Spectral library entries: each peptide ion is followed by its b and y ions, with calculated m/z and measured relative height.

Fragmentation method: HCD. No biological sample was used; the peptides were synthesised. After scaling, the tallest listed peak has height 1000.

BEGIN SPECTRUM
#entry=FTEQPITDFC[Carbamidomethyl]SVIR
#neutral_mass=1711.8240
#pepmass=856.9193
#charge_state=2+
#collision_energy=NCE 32
1207.61	1000 y10
997.48	310 y8
781.40	220 y6
249.12	170 b2
896.43	140 y7
1110.56	100 y9
378.17	70 b3
506.22	70 b4
604.31	70 y10²⁺
175.12	60 y1
634.33	60 y5
1335.67	50 y11
474.30	40 y4
288.20	30 y2
387.27	20 y3
1464.72	20 y12
603.28	10 b5
END SPECTRUM

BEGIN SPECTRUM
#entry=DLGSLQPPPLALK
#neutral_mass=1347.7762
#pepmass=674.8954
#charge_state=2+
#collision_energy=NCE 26
735.48	1000 y7
614.31	170 b6
373.17	120 b4
486.26	90 b5
863.53	90 y8
638.42	60 y6
229.12	50 b2
976.62	50 y9
286.14	40 b3
1120.67	30 y11
260.20	20 y2
331.23	20 y3
541.37	20 y5
147.11	10 y1
368.24	10 y7²⁺
711.37	10 b7
1063.65	10 y10
END SPECTRUM

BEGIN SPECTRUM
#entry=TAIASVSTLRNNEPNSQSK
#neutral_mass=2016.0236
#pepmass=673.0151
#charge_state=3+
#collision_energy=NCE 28
866.43	1000 y16²⁺
830.92	670 y15²⁺
922.98	450 y17²⁺
737.87	360 y13²⁺
173.09	260 b2
787.40	180 y14²⁺
286.18	150 b3
660.33	140 y6
694.35	80 y12²⁺
958.50	60 y18²⁺
357.21	50 b4
234.14	40 y2
147.11	30 y1
330.67	20 y6²⁺
587.28	20 y10²⁺
643.83	20 y11²⁺
1017.46	20 y9
END SPECTRUM

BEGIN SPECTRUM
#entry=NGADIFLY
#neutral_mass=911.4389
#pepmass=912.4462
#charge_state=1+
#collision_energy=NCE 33
358.14	1000 b4
618.29	170 b6
471.22	140 b5
172.07	130 b2
243.11	90 b3
END SPECTRUM

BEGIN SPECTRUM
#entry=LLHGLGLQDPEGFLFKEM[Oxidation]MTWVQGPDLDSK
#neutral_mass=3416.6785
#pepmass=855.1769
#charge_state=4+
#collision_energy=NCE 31
731.36	1000 y7
947.53	689 b9
234.14	396 y2
674.34	345 y6
958.48	345 y9
534.34	276 b5
859.42	276 y8
364.23	259 b3
704.45	259 b7
591.36	241 b6
462.26	224 y4
349.17	207 y3
1144.56	207 y10
147.11	190 y1
832.50	190 b8
474.27	172 b9²⁺
421.26	138 b4
1173.63	138 b11
1230.65	138 b12
1064.51	103 y28³⁺
227.18	86 b2
577.28	86 y5
1245.61	86 y11
1490.80	86 b14
587.32	69 b11²⁺
964.45	69 y16²⁺
1187.56	69 y20²⁺
1637.87	69 b15
915.46	52 b24³⁺
END SPECTRUM

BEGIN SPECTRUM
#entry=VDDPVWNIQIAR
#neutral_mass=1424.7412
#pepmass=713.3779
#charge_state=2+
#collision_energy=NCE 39
900.51	1000 y7
714.43	480 y6
1096.63	340 y9
175.12	220 y1
999.57	210 y8
600.38	200 y5
487.30	190 y4
330.13	170 b3
215.10	120 b2
246.16	110 y2
359.24	100 y3
427.18	100 b4
526.25	30 b5
1211.65	30 y10
1326.68	30 y11
548.82	10 y9²⁺
END SPECTRUM

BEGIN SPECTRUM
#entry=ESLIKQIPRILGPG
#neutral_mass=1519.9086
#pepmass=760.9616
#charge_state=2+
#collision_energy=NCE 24
709.44	1000 y7
950.58	706 y9
330.17	500 b3
1078.67	485 y10
822.52	441 y8
646.41	382 b11²⁺
812.49	382 b7
539.84	309 y10²⁺
443.25	279 b4
699.40	265 b6
674.92	221 b12²⁺
696.44	221 y13²⁺
596.38	206 y11²⁺
173.09	162 y2
652.92	147 y12²⁺
230.11	118 y3
571.34	74 b5
589.87	59 b10²⁺
1191.76	59 y11
1291.81	59 b11
1348.83	59 b12
217.08	44 b2
1178.73	44 b10
343.20	29 y4
612.38	29 y6
723.45	29 b13²⁺
END SPECTRUM

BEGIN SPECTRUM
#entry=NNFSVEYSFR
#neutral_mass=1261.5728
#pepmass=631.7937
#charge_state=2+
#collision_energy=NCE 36
887.43	1000 y7
701.33	590 y5
229.09	580 b2
572.28	480 y4
1034.49	470 y8
800.39	460 y6
175.12	240 y1
376.16	160 b3
409.22	150 y3
322.19	70 y2
1148.54	20 y9
END SPECTRUM

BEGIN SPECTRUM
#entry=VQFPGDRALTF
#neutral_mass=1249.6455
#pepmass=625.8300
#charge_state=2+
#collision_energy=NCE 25
228.13	1000 b2
876.46	1000 y8
1023.53	640 y9
512.27	320 y9²⁺
375.20	280 b3
166.09	150 y1
267.13	140 y2
438.73	140 y8²⁺
984.53	110 b9
543.29	80 b10²⁺
779.40	60 y7
1085.57	60 b10
576.30	30 y10²⁺
607.36	30 y5
492.77	20 b9²⁺
871.44	20 b8
END SPECTRUM

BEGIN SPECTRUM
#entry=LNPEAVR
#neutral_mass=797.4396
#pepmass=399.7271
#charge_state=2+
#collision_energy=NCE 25
571.32	1000 y5
286.16	730 y5²⁺
228.13	230 b2
345.22	90 y3
474.27	70 y4
685.36	40 y6
343.19	30 y6²⁺
175.12	20 y1
274.19	10 y2
END SPECTRUM

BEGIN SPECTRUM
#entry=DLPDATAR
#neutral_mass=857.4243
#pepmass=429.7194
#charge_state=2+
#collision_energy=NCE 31
315.66	1000 y6²⁺
630.32	950 y6
533.27	860 y5
418.24	650 y4
175.12	90 y1
347.20	80 y3
229.12	70 b2
246.16	30 y2
END SPECTRUM

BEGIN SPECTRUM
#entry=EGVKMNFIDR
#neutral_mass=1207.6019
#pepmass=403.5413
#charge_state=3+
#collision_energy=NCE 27
290.15	1000 y2
403.23	780 y3
175.12	330 y1
550.30	180 y4
462.24	90 y7²⁺
664.34	80 y5
795.38	60 y6
275.65	50 y4²⁺
540.29	50 y9²⁺
202.12	30 y3²⁺
511.78	10 y8²⁺
659.32	10 b6
806.39	10 b7
END SPECTRUM

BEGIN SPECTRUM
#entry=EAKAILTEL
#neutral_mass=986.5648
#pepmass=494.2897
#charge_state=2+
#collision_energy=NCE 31
132.10	1000 y1
513.30	310 b5
400.22	250 b4
626.39	202 b6
856.48	179 b8
727.43	167 b7
261.14	119 y2
362.19	60 y3
END SPECTRUM

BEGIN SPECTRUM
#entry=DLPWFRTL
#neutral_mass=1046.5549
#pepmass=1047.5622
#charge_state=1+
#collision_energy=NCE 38
932.54	1000 y7
819.45	510 y6
326.17	210 b3
229.12	150 b2
389.25	90 y3
536.32	90 y4
815.42	70 b6
233.15	60 y2
512.25	30 b4
END SPECTRUM